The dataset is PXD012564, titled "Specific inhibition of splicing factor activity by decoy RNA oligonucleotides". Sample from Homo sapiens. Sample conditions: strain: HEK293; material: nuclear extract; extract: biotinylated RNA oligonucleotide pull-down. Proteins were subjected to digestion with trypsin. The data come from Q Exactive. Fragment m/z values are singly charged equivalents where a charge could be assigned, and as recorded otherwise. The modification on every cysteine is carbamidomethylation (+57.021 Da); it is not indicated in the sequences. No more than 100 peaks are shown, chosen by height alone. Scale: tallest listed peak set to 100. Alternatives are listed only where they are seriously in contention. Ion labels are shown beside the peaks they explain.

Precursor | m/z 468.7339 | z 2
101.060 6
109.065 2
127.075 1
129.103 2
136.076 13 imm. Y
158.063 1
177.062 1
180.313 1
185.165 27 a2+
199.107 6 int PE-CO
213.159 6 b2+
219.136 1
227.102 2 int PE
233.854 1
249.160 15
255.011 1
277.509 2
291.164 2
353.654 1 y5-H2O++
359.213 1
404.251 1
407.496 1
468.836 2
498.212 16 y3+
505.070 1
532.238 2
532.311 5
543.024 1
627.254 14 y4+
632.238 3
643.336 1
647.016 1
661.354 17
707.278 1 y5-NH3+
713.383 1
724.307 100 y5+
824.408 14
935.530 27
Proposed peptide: VIPEYCR
Certainty: good, 95%
PTMs: only the fixed ones
Molecular formula: C41H65N11O12S
Monoisotopic mass: 935.4535 Da
Intensity explained: 62%
Backbone bonds with an ion: 3 of 6
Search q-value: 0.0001
Source protein: Coatomer subunit delta (ARCN1, P48444)
Taxon: Homo sapiens
Order not fixed by the main ion series: V1-I2, Y5-R7